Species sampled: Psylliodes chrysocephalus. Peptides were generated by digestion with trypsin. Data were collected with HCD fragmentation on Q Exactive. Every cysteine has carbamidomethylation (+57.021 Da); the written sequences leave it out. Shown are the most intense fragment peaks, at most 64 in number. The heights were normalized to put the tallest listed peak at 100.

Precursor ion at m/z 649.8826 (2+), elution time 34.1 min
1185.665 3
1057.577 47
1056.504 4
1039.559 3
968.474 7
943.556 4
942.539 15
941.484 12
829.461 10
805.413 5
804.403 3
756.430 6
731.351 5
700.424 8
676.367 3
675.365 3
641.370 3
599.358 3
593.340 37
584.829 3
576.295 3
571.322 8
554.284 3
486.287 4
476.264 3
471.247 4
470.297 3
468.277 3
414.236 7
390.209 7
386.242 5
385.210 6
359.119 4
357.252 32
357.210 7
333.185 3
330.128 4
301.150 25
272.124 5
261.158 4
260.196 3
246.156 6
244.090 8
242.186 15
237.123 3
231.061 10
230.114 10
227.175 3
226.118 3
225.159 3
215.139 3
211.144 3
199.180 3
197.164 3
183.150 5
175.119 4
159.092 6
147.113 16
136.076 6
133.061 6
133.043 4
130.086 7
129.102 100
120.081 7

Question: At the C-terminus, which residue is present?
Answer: K, that is, lysine.

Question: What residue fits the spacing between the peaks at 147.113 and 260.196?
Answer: The distance between the peaks is 113.083, which fits the residue mass of leucine or isoleucine (L/I), 113.084.

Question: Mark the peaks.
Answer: 147.113: y1 +K, 260.196: y2 +L, 357.252: y3 +P, 486.287: y4 +E, 700.424: y6 +TL, 829.461: y7 +E, 942.539: y8 +L, 1057.577: y9 +D, 1185.665: y10 +K, 593.340: y10++, 242.186: b2 +IK, 357.210: b3 +D, 470.297: b4 +L, 1039.559: b9, 129.102: y1-H2O, 130.086: y1-NH3, 468.277: y4-H2O, 584.829: y10-NH3++, 225.159: b2-NH3, 641.370: parent-NH3++

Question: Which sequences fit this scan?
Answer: IKDLETLEPLK
Confidence: 99%

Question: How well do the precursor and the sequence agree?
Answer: Since the calculated m/z is 649.8819, the error works out to +1.0 ppm.

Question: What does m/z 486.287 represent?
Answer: m/z 486.287 represents y4, namely the last 4 residues (EPLK), charge 1+.